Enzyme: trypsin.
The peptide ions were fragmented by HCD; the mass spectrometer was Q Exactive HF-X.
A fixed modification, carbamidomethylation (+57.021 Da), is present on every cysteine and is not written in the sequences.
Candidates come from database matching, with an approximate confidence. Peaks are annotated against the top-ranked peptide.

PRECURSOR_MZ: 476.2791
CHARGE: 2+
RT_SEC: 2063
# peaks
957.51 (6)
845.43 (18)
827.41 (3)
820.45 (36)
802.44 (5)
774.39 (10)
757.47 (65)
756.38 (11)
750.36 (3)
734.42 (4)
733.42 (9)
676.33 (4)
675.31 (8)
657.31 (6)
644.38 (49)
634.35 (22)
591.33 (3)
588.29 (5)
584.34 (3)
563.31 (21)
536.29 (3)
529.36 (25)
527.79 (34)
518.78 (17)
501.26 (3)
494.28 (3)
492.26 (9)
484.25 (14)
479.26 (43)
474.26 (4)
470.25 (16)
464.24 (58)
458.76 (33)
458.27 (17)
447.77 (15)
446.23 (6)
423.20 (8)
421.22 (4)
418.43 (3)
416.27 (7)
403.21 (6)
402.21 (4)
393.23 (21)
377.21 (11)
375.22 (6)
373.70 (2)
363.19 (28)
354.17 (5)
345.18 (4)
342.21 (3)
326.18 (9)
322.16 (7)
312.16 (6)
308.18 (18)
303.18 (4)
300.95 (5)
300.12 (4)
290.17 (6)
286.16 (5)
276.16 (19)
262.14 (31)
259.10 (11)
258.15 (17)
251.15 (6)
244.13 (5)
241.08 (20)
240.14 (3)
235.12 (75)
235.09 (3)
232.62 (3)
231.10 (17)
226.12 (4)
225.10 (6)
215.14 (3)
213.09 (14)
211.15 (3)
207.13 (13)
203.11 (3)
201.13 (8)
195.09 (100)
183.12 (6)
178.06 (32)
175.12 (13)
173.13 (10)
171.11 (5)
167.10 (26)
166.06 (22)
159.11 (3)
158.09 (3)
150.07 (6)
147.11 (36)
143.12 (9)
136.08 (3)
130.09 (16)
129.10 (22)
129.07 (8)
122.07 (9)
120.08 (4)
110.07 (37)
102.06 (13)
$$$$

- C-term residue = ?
  R, arginine.

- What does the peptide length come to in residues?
  8 residues.

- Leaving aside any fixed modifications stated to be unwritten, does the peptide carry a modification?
  Nope.

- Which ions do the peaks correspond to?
  110.07: imm(H), 158.09: y1-NH3, 167.10: a2, 175.12: y1, 195.09: b2, 286.16: y2-NH3, 290.17: b3-H2O, 303.18: y2, 308.18: b3, 342.21: int. LDI, 416.27: y3, 423.20: b4, 447.77: y7++, 529.36: y4, 536.29: b5, 644.38: y5, 757.47: y6

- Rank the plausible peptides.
  1. GHLDIIQR - very strong
Probably co-isolated: EEIPHSVAVTTDK, charge 3, m/z 475.92; its peaks: 147.11: y1, 259.10: b2, 262.14: y2, 363.19: y3, 464.24: y4, 563.31: y5, 634.35: y6, 733.42: y7, 820.45: y8, 957.51: y9